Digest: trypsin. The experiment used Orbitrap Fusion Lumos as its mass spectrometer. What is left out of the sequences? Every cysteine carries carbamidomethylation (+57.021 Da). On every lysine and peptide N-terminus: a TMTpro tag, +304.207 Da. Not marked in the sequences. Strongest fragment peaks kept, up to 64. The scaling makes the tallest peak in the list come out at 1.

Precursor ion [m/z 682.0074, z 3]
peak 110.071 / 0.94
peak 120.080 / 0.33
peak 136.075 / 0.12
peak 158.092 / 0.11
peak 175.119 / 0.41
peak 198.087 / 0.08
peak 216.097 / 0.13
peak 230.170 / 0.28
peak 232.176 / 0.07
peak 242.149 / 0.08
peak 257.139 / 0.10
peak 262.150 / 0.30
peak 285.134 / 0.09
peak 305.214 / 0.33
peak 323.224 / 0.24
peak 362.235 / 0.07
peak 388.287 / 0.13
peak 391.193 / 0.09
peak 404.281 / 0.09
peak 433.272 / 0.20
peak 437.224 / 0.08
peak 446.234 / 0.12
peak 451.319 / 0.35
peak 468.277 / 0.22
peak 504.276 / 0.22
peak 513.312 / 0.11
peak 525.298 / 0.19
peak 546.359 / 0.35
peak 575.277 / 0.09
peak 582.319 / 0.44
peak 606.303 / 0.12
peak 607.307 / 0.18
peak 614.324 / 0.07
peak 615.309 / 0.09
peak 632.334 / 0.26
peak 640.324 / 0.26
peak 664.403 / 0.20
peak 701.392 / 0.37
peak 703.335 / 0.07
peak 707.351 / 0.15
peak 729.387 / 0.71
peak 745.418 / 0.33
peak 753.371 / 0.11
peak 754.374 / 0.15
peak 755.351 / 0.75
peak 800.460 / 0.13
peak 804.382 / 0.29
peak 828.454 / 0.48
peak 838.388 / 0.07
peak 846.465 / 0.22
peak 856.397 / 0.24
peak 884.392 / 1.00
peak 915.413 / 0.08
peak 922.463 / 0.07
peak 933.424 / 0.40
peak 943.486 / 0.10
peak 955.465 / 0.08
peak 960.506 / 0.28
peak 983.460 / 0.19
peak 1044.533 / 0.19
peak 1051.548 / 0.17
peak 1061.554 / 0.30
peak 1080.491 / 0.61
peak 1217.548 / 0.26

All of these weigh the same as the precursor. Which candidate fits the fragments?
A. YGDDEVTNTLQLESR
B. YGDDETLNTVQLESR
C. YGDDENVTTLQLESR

YGDDEVTNTLQLESR, candidate A. b and y ions matched to peaks: 15 for A, 10 for B and 12 for C.

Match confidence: almost certain, 99%
Peak assignments:
- 175.119: y1
- 262.150: y2
- 391.193: y3
- 504.276: y4
- 632.334: y5
- 745.418: y6
- 846.465: y7
- 960.506: y8
- 1061.554: y9
- 468.277: b1
- 525.298: b2
- 640.324: b3
- 755.351: b4
- 884.392: b5
- 983.460: b6
- 158.092: y1-17
- 614.324: y5-18
- 615.309: y5-17
- 828.454: y7-18
- 943.486: y8-17
- 1044.533: y9-17
- 856.397: a5
- 955.465: a6
- 198.087: internal-TN-18
- 216.097: internal-TN
- 242.149: internal-LQ
- 136.075: imm(Y)
- 305.214: whole tag
Probably mixed in: GYGFVHFETQEAAER, 3+, precursor 682.34. Ions: y4 446.234, y5 575.277, b3 582.319, y6 703.335, b4 729.387, y7 804.382, y8 933.424, y9 1080.491, y10 1217.548